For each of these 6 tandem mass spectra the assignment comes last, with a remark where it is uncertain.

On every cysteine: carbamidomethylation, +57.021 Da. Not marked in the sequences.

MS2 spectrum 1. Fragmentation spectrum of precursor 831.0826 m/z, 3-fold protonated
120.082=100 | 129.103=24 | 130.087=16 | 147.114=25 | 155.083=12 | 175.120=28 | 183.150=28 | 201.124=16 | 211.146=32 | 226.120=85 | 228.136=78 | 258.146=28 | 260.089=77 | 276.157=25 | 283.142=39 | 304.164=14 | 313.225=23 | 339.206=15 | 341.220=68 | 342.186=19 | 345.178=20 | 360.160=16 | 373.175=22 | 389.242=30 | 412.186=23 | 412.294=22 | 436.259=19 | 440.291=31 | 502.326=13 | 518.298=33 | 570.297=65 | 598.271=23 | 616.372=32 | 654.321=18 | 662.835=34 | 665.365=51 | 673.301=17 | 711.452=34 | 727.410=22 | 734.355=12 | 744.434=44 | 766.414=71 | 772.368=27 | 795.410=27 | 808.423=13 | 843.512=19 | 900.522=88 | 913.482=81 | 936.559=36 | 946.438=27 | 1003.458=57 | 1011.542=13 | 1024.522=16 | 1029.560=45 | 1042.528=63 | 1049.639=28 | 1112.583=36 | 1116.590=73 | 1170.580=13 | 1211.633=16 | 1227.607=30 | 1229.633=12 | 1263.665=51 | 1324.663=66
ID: SGDLPQPIMLDPGQEFTFTIER
ID confidence: 0.99
Backbone bonds with an ion: 13 of 21
Measured neutral mass: 2490.226 Da
Residues whose order the peaks leave open: S1-D3, P5-I8, M9-D11, T19-I20
Assignments:
120.082=100 (immonium F) | 129.103=24 (unknown) | 130.087=16 (unknown) | 147.114=25 (unknown) | 155.083=12 (unknown) | 175.120=28 (y1+) | 183.150=28 (unknown) | 201.124=16 (unknown) | 211.146=32 (unknown) | 226.120=85 (unknown) | 228.136=78 (unknown) | 258.146=28 (unknown) | 260.089=77 (b3+) | 276.157=25 (unknown) | 283.142=39 (internal-PGQ) | 304.164=14 (y2+) | 313.225=23 (unknown) | 339.206=15 (internal-LPQ) | 341.220=68 (unknown) | 342.186=19 (internal-PIM) | 345.178=20 (a4+) | 360.160=16 (internal-MLD) | 373.175=22 (b4+) | 389.242=30 (unknown) | 412.186=23 (internal-PGQE) | 412.294=22 (unknown) | 436.259=19 (internal-LPQP) | 440.291=31 (unknown) | 502.326=13 (unknown) | 518.298=33 (y4+) | 570.297=65 (internal-PIMLD) | 598.271=23 (unknown) | 616.372=32 (unknown) | 654.321=18 (y11-NH3++) | 662.835=34 (y11++) | 665.365=51 (y5+) | 673.301=17 (unknown) | 711.452=34 (unknown) | 727.410=22 (unknown) | 734.355=12 (unknown) | 744.434=44 (unknown) | 766.414=71 (y6+) | 772.368=27 (unknown) | 795.410=27 (unknown) | 808.423=13 (b8+) | 843.512=19 (unknown) | 900.522=88 (unknown) | 913.482=81 (y7+) | 936.559=36 (unknown) | 946.438=27 (unknown) | 1003.458=57 (unknown) | 1011.542=13 (unknown) | 1024.522=16 (y8-H2O+) | 1029.560=45 (unknown) | 1042.528=63 (y8+) | 1049.639=28 (unknown) | 1112.583=36 (unknown) | 1116.590=73 (unknown) | 1170.580=13 (y9+) | 1211.633=16 (unknown) | 1227.607=30 (y10+) | 1229.633=12 (unknown) | 1263.665=51 (unknown) | 1324.663=66 (y11+)

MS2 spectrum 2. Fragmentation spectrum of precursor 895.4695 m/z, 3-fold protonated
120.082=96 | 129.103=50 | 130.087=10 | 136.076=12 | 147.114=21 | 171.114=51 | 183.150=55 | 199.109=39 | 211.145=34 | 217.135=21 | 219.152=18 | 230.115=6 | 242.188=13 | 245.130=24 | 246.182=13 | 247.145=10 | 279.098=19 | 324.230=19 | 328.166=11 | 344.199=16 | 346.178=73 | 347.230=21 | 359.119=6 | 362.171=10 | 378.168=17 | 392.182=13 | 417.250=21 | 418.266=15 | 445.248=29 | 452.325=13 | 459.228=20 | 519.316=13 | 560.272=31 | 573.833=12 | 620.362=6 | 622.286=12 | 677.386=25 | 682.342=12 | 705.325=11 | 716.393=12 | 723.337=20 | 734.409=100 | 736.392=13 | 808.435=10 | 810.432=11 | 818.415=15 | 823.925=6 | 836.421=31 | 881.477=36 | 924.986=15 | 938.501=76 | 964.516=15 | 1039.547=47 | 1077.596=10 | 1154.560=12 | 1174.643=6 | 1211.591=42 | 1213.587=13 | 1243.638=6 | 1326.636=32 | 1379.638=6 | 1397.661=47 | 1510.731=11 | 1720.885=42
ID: TPFVDYLKPIIADGDTGFGGTTATVK
ID confidence: 0.99
Backbone bonds with an ion: 23 of 25
Measured neutral mass: 2683.387 Da
Residues whose order the peaks leave open: T1-P2, P9-I10
Assignments:
120.082=96 (immonium F) | 129.103=50 (y1-H2O+) | 130.087=10 (y1-NH3+) | 136.076=12 (immonium Y) | 147.114=21 (y1+) | 171.114=51 (a2+) | 183.150=55 (internal-PI-CO) | 199.109=39 (b2+) | 211.145=34 (internal-PI) | 217.135=21 (internal-PF-CO) | 219.152=18 (internal-FV-CO) | 230.115=6 (unknown) | 242.188=13 (internal-LK) | 245.130=24 (internal-PF) | 246.182=13 (y2+) | 247.145=10 (internal-FV) | 279.098=19 (internal-DY) | 324.230=19 (internal-PII) | 328.166=11 (b3-H2O+) | 344.199=16 (internal-PFV) | 346.178=73 (b3+) | 347.230=21 (y3+) | 359.119=6 (internal-ADGD) | 362.171=10 (internal-FVD) | 378.168=17 (internal-VDY) | 392.182=13 (internal-DYL) | 417.250=21 (a4+) | 418.266=15 (y4+) | 445.248=29 (b4+) | 452.325=13 (internal-LKPI) | 459.228=20 (internal-PFVD) | 519.316=13 (y5+) | 560.272=31 (b5+) | 573.833=12 (unknown) | 620.362=6 (y6+) | 622.286=12 (internal-PFVDY) | 677.386=25 (y7+) | 682.342=12 (unknown) | 705.325=11 (b6-H2O+) | 716.393=12 (y8-H2O+) | 723.337=20 (b6+) | 734.409=100 (y8+) | 736.392=13 (unknown) | 808.435=10 (unknown) | 810.432=11 (unknown) | 818.415=15 (b7-H2O+) | 823.925=6 (unknown) | 836.421=31 (b7+) | 881.477=36 (y9+) | 924.986=15 (y19++) | 938.501=76 (y10+) | 964.516=15 (b8+) | 1039.547=47 (y11+) | 1077.596=10 (unknown) | 1154.560=12 (y12+) | 1174.643=6 (b10+) | 1211.591=42 (y13+) | 1213.587=13 (unknown) | 1243.638=6 (y24++) | 1326.636=32 (y14+) | 1379.638=6 (y15-H2O+) | 1397.661=47 (y15+) | 1510.731=11 (y16+) | 1720.885=42 (y18+)

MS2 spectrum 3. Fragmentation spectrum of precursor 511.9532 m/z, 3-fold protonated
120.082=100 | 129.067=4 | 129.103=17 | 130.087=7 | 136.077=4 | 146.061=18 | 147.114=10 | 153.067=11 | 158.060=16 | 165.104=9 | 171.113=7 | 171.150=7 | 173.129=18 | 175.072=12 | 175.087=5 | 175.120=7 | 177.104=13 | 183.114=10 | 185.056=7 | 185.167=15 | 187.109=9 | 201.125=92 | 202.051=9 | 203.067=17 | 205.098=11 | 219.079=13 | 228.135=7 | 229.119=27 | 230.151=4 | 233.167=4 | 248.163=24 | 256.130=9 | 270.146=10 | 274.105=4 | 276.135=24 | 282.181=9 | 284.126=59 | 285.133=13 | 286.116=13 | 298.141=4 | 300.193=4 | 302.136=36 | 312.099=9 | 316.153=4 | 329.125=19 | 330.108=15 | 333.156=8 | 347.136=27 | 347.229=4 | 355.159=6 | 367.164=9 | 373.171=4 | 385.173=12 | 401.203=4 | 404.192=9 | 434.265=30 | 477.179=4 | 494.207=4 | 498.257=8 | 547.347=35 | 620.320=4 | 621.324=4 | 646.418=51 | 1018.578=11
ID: DLSSIGDTVVISVTK
ID confidence: 0.99
Backbone bonds with an ion: 9 of 14
Measured neutral mass: 1532.838 Da
Residues whose order the peaks leave open: D1-L2, S4-I5, G6-V9
Assignments:
120.082=100 (unknown) | 129.067=4 (unknown) | 129.103=17 (y1-H2O+) | 130.087=7 (y1-NH3+) | 136.077=4 (unknown) | 146.061=18 (unknown) | 147.114=10 (y1+) | 153.067=11 (unknown) | 158.060=16 (unknown) | 165.104=9 (unknown) | 171.113=7 (unknown) | 171.150=7 (unknown) | 173.129=18 (unknown) | 175.072=12 (unknown) | 175.087=5 (unknown) | 175.120=7 (unknown) | 177.104=13 (unknown) | 183.114=10 (unknown) | 185.056=7 (unknown) | 185.167=15 (unknown) | 187.109=9 (unknown) | 201.125=92 (a2+) | 202.051=9 (unknown) | 203.067=17 (unknown) | 205.098=11 (unknown) | 219.079=13 (unknown) | 228.135=7 (unknown) | 229.119=27 (b2+) | 230.151=4 (y2-H2O+) | 233.167=4 (unknown) | 248.163=24 (y2+) | 256.130=9 (unknown) | 270.146=10 (unknown) | 274.105=4 (internal-GDT) | 276.135=24 (unknown) | 282.181=9 (internal-TVV-H2O) | 284.126=59 (unknown) | 285.133=13 (unknown) | 286.116=13 (unknown) | 298.141=4 (b3-H2O+) | 300.193=4 (internal-TVV) | 302.136=36 (unknown) | 312.099=9 (unknown) | 316.153=4 (b3+) | 329.125=19 (unknown) | 330.108=15 (unknown) | 333.156=8 (unknown) | 347.136=27 (unknown) | 347.229=4 (y3+) | 355.159=6 (unknown) | 367.164=9 (unknown) | 373.171=4 (unknown) | 385.173=12 (b4-H2O+) | 401.203=4 (unknown) | 404.192=9 (unknown) | 434.265=30 (y4+) | 477.179=4 (unknown) | 494.207=4 (unknown) | 498.257=8 (b5-H2O+) | 547.347=35 (y5+) | 620.320=4 (unknown) | 621.324=4 (unknown) | 646.418=51 (y6+) | 1018.578=11 (y10+)

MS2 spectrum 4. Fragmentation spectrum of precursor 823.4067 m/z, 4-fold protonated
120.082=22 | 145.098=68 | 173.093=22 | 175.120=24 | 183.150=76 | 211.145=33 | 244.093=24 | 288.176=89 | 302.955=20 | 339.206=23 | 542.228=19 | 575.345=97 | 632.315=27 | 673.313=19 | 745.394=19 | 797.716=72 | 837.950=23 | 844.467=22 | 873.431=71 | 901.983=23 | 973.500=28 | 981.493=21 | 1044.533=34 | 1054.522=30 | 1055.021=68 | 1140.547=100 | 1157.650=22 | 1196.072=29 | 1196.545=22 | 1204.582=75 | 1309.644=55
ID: TAGSAGDIPLQGDFSAEHMIFGVEGIDPFRR
ID confidence: 0.60
Measured neutral mass: 3289.598 Da
Assignments:
120.082=22 (immonium F) | 145.098=68 (a2+) | 173.093=22 (b2+) | 175.120=24 (y1+) | 183.150=76 (internal-IP-CO) | 211.145=33 (internal-IP) | 244.093=24 (internal-AGD) | 288.176=89 (y4++) | 302.955=20 (unknown) | 339.206=23 (internal-PLQ) | 542.228=19 (b7-H2O+) | 575.345=97 (y4+) | 632.315=27 (unknown) | 673.313=19 (b8+) | 745.394=19 (unknown) | 797.716=72 (unknown) | 837.950=23 (unknown) | 844.467=22 (unknown) | 873.431=71 (y23+++) | 901.983=23 (unknown) | 973.500=28 (unknown) | 981.493=21 (unknown) | 1044.533=34 (unknown) | 1054.522=30 (y18++) | 1055.021=68 (y18++ isotope) | 1140.547=100 (y20++) | 1157.650=22 (unknown) | 1196.072=29 (y21-NH3++) | 1196.545=22 (unknown) | 1204.582=75 (y21++) | 1309.644=55 (y23++)

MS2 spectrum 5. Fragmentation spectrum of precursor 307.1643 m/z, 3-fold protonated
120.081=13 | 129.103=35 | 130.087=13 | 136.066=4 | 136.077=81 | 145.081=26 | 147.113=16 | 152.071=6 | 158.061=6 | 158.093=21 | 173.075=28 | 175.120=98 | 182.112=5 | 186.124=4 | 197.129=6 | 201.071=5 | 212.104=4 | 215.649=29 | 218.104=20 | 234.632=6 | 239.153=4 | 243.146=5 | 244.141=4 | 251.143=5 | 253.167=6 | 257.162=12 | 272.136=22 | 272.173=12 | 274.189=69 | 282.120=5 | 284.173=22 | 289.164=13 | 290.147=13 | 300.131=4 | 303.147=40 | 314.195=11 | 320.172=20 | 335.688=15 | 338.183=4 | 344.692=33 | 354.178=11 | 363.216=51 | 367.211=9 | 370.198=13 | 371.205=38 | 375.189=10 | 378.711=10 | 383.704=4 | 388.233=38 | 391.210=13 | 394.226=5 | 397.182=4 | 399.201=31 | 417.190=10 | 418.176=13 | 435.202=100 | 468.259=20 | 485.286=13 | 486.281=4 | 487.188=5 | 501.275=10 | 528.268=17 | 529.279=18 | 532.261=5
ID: YRDPNVR
ID confidence: 0.99
Backbone bonds with an ion: 6 of 6
Measured neutral mass: 918.471 Da
Residues whose order the peaks leave open: none
Assignments:
120.081=13 (unknown) | 129.103=35 (unknown) | 130.087=13 (unknown) | 136.066=4 (unknown) | 136.077=81 (immonium Y) | 145.081=26 (unknown) | 147.113=16 (unknown) | 152.071=6 (unknown) | 158.061=6 (unknown) | 158.093=21 (y1-NH3+) | 173.075=28 (unknown) | 175.120=98 (y1+) | 182.112=5 (unknown) | 186.124=4 (unknown) | 197.129=6 (unknown) | 201.071=5 (unknown) | 212.104=4 (internal-PN) | 215.649=29 (unknown) | 218.104=20 (b3++) | 234.632=6 (y4-NH3++) | 239.153=4 (unknown) | 243.146=5 (y4++) | 244.141=4 (internal-RD-CO) | 251.143=5 (unknown) | 253.167=6 (unknown) | 257.162=12 (y2-NH3+) | 272.136=22 (internal-RD) | 272.173=12 (unknown) | 274.189=69 (y2+) | 282.120=5 (unknown) | 284.173=22 (unknown) | 289.164=13 (unknown) | 290.147=13 (unknown) | 300.131=4 (unknown) | 303.147=40 (b2-NH3+) | 314.195=11 (unknown) | 320.172=20 (b2+) | 335.688=15 (unknown) | 338.183=4 (unknown) | 344.692=33 (unknown) | 354.178=11 (unknown) | 363.216=51 (unknown) | 367.211=9 (unknown) | 370.198=13 (y6-NH3++) | 371.205=38 (y3-NH3+) | 375.189=10 (unknown) | 378.711=10 (y6++) | 383.704=4 (unknown) | 388.233=38 (y3+) | 391.210=13 (unknown) | 394.226=5 (unknown) | 397.182=4 (unknown) | 399.201=31 (unknown) | 417.190=10 (b3-H2O+) | 418.176=13 (b3-NH3+) | 435.202=100 (b3+) | 468.259=20 (y4-NH3+) | 485.286=13 (y4+) | 486.281=4 (unknown) | 487.188=5 (unknown) | 501.275=10 (unknown) | 528.268=17 (unknown) | 529.279=18 (unknown) | 532.261=5 (unknown)

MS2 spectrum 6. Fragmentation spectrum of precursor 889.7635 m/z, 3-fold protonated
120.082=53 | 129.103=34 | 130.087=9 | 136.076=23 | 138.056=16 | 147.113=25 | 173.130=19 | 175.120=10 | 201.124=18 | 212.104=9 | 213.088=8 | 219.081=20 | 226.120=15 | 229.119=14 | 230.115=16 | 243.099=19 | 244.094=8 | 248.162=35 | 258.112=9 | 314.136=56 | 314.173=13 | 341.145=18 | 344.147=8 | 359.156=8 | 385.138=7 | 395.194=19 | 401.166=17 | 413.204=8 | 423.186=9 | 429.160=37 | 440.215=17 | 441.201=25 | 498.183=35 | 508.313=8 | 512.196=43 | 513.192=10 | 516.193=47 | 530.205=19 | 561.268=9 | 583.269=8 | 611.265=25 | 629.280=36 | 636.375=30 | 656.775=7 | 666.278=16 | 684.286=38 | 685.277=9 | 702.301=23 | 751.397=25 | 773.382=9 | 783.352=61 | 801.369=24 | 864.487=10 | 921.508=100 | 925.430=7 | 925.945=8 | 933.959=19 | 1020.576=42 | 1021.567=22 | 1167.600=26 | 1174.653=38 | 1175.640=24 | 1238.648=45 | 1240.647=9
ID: QETVEDVPCGNTVAM[+15.9949]VGLDQFITK
ID confidence: 0.99
Backbone bonds with an ion: 14 of 23
Measured neutral mass: 2666.269 Da
Residues whose order the peaks leave open: Q1-E2, V4-D6, P8-V13, F21-I22
Assignments:
120.082=53 (immonium F) | 129.103=34 (y1-H2O+) | 130.087=9 (y1-NH3+) | 136.076=23 (unknown) | 138.056=16 (unknown) | 147.113=25 (y1+) | 173.130=19 (internal-TV-CO) | 175.120=10 (unknown) | 201.124=18 (internal-TV) | 212.104=9 (unknown) | 213.088=8 (unknown) | 219.081=20 (internal-AM[+15.9949]) | 226.120=15 (unknown) | 229.119=14 (internal-VE) | 230.115=16 (a2+) | 243.099=19 (unknown) | 244.094=8 (internal-DQ) | 248.162=35 (y2+) | 258.112=9 (b2+) | 314.136=56 (unknown) | 314.173=13 (unknown) | 341.145=18 (b3-H2O+) | 344.147=8 (internal-VED) | 359.156=8 (b3+) | 385.138=7 (unknown) | 395.194=19 (unknown) | 401.166=17 (unknown) | 413.204=8 (unknown) | 423.186=9 (unknown) | 429.160=37 (internal-PCGN) | 440.215=17 (b4-H2O+) | 441.201=25 (b4-NH3+) | 498.183=35 (unknown) | 508.313=8 (y4+) | 512.196=43 (unknown) | 513.192=10 (unknown) | 516.193=47 (unknown) | 530.205=19 (internal-PCGNT) | 561.268=9 (unknown) | 583.269=8 (unknown) | 611.265=25 (unknown) | 629.280=36 (unknown) | 636.375=30 (y5+) | 656.775=7 (unknown) | 666.278=16 (unknown) | 684.286=38 (b6-H2O+) | 685.277=9 (b6-NH3+) | 702.301=23 (b6+) | 751.397=25 (y6+) | 773.382=9 (unknown) | 783.352=61 (b7-H2O+) | 801.369=24 (b7+) | 864.487=10 (y7+) | 921.508=100 (y8+) | 925.430=7 (unknown) | 925.945=8 (unknown) | 933.959=19 (y17++) | 1020.576=42 (y9+) | 1021.567=22 (unknown) | 1167.600=26 (y10+) | 1174.653=38 (y11-CH4SO+) | 1175.640=24 (unknown) | 1238.648=45 (y11+) | 1240.647=9 (unknown)

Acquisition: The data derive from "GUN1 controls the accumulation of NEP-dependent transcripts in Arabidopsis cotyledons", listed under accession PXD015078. The specimen is from Arabidopsis thaliana. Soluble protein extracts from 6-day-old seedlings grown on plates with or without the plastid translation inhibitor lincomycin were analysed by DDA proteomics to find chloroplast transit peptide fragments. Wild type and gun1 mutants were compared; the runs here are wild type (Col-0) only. Protein digestion was performed with trypsin. Instrument used: Q Exactive.